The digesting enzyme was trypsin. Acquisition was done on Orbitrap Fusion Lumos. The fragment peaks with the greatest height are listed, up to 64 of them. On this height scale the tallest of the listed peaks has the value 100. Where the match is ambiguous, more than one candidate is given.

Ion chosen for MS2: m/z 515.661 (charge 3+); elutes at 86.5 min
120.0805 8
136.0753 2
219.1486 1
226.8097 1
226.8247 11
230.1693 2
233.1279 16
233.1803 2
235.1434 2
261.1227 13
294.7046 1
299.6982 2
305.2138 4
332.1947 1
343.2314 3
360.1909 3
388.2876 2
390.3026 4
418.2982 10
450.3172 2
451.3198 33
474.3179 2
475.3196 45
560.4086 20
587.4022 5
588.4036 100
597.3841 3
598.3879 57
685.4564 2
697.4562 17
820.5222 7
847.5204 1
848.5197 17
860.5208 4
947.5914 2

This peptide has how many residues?
8 residues.

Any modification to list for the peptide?
Yep: a TMTpro tag on the N-terminus and a TMTpro tag on K8.

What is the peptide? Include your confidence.
(tmtpro)-LGIPYVFK(tmtpro), probability 0.99

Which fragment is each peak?
120.0805 → imm(F)
136.0753 → imm(Y)
233.1279 → int. PY-CO
261.1227 → int. PY
299.6982 → y_2 2+
305.2138 → whole tag
360.1909 → int. PYV
390.3026 → a_1
418.2982 → b_1
451.3198 → y_1
475.3196 → b_2
560.4086 → a_3
588.4036 → b_3
598.3879 → y_2
685.4564 → b_4
697.4562 → y_3
820.5222 → a_5
848.5197 → b_5
860.5208 → y_4
947.5914 → b_6

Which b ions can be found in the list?
b1, b2, b3, b4, b5 and b6.

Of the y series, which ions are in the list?
y1, y2, y3 and y4.

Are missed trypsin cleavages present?
No.